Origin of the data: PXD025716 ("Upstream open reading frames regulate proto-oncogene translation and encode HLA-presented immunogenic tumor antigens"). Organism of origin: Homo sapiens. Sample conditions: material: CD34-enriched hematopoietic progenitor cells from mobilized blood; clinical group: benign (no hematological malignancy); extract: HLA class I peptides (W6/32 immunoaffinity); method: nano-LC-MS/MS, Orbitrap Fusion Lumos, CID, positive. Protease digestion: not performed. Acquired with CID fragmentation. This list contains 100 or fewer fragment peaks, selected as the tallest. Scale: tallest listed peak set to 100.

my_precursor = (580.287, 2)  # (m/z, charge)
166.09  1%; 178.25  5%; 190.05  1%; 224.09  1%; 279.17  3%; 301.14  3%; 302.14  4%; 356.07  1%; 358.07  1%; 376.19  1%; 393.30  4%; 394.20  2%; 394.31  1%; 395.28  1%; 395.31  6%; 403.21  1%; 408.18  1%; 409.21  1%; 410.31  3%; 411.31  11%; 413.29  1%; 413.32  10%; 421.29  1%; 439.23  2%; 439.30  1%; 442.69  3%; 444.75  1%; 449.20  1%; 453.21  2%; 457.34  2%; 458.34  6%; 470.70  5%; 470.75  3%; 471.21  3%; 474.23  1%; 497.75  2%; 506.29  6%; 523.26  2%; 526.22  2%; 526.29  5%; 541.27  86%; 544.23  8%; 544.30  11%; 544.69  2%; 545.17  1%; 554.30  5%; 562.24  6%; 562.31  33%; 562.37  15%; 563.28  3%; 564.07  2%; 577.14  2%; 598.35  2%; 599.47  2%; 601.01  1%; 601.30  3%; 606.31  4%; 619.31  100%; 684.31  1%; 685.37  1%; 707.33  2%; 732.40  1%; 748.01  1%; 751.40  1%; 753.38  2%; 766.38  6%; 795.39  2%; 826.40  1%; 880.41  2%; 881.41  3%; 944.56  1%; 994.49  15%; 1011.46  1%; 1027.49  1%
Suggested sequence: VYADGIFDLF (99%)
PTMs: none | Chemical formula: C57H78N10O16 | Calculated monoisotopic mass: 1158.5597 Da | Bonds covered: 6 of 9 | Precursor neutral mass: 1158.559 Da | Residues the ladder does not order: V1-A3, G5-I6
Peak annotations: 619.31 b6 | 541.27 y4 | 994.49 b9 | 766.38 b7 | 881.41 b8 | 279.17 y2 | 601.30 b6-H2O | 394.20 y3 | 523.26 y4-H2O | 166.09 y1 | 826.40 y7 | 376.19 y3-H2O | 449.20 b4